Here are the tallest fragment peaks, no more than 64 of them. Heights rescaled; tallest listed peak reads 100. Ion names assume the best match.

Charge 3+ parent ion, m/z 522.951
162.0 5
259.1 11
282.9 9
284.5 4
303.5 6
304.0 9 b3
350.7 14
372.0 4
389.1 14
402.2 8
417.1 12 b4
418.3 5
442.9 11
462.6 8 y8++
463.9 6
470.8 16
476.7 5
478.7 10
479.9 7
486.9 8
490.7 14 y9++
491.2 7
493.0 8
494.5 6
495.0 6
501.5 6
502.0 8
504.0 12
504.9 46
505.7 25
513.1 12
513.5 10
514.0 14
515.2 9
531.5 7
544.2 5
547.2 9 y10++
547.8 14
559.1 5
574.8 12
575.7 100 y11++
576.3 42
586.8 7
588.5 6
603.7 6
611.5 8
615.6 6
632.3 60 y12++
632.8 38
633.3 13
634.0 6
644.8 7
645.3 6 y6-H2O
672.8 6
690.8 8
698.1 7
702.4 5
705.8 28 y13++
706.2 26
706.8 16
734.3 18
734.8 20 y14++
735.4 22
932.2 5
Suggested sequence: VGFIGLGIM(+15.99)GKPM(+15.99)SK
P(correct): 0.99
Molecular formula: C70H119N17O19S2
Intensity explained: 31%
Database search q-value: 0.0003
Organism: Escherichia coli
Observed mass: 1565.831 Da

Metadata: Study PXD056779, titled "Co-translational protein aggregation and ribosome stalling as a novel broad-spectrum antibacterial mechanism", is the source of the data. In terms of species, the sample is from Escherichia coli. Recorded for this sample: material: cells. The protease here was trypsin. Data were collected on LTQ Orbitrap Elite. Fragment m/z values are accurate only to about 0.5.